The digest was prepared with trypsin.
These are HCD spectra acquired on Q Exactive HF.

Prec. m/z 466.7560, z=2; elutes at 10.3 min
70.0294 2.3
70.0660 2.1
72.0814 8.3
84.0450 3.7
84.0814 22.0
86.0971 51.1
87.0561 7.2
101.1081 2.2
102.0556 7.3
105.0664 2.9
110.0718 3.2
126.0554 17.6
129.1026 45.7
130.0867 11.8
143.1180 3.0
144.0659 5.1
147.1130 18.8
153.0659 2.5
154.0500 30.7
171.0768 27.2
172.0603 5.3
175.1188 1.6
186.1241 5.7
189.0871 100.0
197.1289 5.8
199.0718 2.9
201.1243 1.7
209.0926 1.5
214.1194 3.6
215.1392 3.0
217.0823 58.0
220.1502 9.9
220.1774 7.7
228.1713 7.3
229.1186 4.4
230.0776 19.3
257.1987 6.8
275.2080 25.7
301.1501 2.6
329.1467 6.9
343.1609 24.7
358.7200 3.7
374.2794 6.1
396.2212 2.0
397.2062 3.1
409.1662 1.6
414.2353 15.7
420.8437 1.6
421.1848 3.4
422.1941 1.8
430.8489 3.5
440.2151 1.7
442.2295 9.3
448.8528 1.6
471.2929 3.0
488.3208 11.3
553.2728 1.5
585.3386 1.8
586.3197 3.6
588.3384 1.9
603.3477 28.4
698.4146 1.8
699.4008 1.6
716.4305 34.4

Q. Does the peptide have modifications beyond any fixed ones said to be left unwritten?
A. Negative.

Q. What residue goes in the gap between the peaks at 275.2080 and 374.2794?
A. A residue mass of 99.0684, that of valine (V), matches the observed gap of 99.0714.

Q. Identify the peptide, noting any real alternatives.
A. SEIDNVKK, 0.99

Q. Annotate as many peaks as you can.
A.
147.11: y1
275.21: y2
374.28: y3
488.32: y4
603.35: y5
716.43: y6
358.72: y6^2
217.08: b2
129.10: y1-H2O
130.09: y1-NH3
257.20: y2-H2O
471.29: y4-NH3
585.34: y5-H2O
586.32: y5-NH3
698.41: y6-H2O
699.40: y6-NH3
414.24: y7-H2O^2
199.07: b2-H2O
189.09: a2
186.12: internal-NV-CO
201.12: internal-ID-CO
214.12: internal-NV
228.17: internal-VK
229.12: internal-ID
230.08: internal-DN
329.15: internal-DNV
343.16: internal-IDN
442.23: internal-IDNV
72.08: imm(V)
84.05: imm(E-H2O)
84.08: imm(K-NH3)
86.10: imm(L/I)
87.06: imm(N)
101.11: imm(K)
102.06: imm(E)

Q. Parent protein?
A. Keratin, type II cytoskeletal 1 (KRT1, P04264, Homo sapiens), residues 410 to 417.

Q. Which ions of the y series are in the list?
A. y1, y2, y3, y4, y5 and y6.

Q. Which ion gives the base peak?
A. m/z 189.0871: a2, the first 2 residues (SE), charge 1+, minus CO.